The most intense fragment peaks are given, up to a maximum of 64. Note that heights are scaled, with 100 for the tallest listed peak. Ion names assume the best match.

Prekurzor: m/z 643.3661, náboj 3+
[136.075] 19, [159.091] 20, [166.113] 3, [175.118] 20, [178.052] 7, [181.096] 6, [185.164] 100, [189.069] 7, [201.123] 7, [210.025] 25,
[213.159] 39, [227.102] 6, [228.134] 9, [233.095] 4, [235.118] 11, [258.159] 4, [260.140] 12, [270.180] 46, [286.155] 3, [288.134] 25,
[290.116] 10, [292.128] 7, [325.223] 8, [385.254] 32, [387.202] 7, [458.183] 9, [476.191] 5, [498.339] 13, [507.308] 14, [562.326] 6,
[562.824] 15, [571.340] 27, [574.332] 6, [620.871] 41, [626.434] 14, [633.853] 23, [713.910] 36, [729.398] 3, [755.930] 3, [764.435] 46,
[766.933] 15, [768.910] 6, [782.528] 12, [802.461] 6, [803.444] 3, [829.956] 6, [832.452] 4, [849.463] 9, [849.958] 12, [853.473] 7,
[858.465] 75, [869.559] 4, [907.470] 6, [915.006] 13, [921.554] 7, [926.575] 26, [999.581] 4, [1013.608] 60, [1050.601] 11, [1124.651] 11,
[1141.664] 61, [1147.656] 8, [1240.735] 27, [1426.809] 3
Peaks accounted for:
y1: 175.12
y3: 385.25
y4: 498.34
y5: 626.43
y7: 782.53
y8: 869.56
y9: 926.58
y10: 1013.61
y10(2+): 507.31
y11: 1141.66
y11(2+): 571.34
y12: 1240.74
y12(2+): 620.87
y13: 1426.81
y13(2+): 713.91
y14(2+): 764.44
y15(2+): 829.96
y16(2+): 858.47
y17(2+): 915.01
b2: 213.16
b3: 270.18
y11-18(2+): 562.33
y11-17(2+): 562.82
y16-18(2+): 849.46
y16-17(2+): 849.96
a2: 185.16
int(GM): 189.07
int(VQ): 228.13
int(MT): 233.10
int(WV-28): 258.16
int(TW-28): 260.14
int(WV): 286.16
int(TW): 288.13
int(GMT): 290.12
int(TWV): 387.20
imm(W): 159.09
Proposed sequence: VLGMTWVQSGSGVKLPIR
Assignment confidence: 99%
Also possible: n/a
Calculated mass: 1927.0713 Da
Error: +2.7 ppm
Matched intensity: 78%
Backbone bonds with an ion: 15 of 17
Protein match: PvdN (pvdN, G3XCY5)
Protein's organism: Pseudomonas aeruginosa
Neutral mass: 1927.076 Da
Order not shown by the fragments: G12-V13, P16-I17

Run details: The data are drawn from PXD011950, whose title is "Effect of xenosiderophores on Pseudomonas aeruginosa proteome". The sample was sourced from Pseudomonas aeruginosa PAO1. The study asks how Pseudomonas aeruginosa changes its proteome when it senses siderophores made by other microbes (xenosiderophores). PAO1 was grown under iron starvation with or without different xenosiderophores, and cell lysates were analysed by shotgun proteomics in biological triplicates. Experimental condition: strain: PAO1; material: cell lysate; medium: iron-starvation medium. The proteins were cleaved with trypsin. Data acquired on Q Exactive.